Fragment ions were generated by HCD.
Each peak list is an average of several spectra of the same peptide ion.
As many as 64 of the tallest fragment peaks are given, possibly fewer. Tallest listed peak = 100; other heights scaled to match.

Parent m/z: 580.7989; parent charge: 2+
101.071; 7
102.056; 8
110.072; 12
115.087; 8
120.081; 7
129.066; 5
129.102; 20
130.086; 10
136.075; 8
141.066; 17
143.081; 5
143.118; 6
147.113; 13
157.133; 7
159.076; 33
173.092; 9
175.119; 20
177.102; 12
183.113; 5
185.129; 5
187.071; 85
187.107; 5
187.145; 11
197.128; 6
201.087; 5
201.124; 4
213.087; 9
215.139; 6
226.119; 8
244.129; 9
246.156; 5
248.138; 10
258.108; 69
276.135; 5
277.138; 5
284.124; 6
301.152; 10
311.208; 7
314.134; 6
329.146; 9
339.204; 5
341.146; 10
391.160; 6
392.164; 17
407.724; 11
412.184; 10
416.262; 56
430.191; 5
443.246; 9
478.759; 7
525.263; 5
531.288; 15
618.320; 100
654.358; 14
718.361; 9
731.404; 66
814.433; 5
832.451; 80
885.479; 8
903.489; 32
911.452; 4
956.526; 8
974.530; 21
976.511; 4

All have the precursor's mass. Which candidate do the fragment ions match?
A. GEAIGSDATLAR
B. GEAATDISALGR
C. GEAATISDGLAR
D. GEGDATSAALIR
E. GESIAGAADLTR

Which one? C, GEAATISDGLAR. How many b and y ions does each candidate match? 6 for A, 10 for B, 13 for C, 3 for D and 3 for E.

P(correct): 0.99
Fragment annotation: y6+ (618.320); b2+ (187.071); y8+ (832.451); b3+ (258.108); y7+ (731.404); y4+ (416.262); a2+ (159.076); y9+ (903.489); y10+ (974.530); y1+ (175.119); y5+ (531.288); TI-CO internal (187.145); y8-H2O++ (407.724); y6-NH3++ (301.152); b5-H2O+ (412.184); AT internal (173.092); b4+ (329.146); AAT internal (244.129); y9-H2O++ (443.246); immonium E (102.056); y9-H2O+ (885.479); AAT-H2O internal (226.119); AA-CO internal (115.087); y10-H2O++ (478.759); LA-CO internal (157.133); TI-H2O internal (197.128); TI internal (215.139); IS-H2O internal (183.113); y2+ (246.156); b6-H2O+ (525.263); LA internal (185.129); b5+ (430.191); y8-H2O+ (814.433); EA internal (201.087); AA internal (143.081); IS internal (201.124)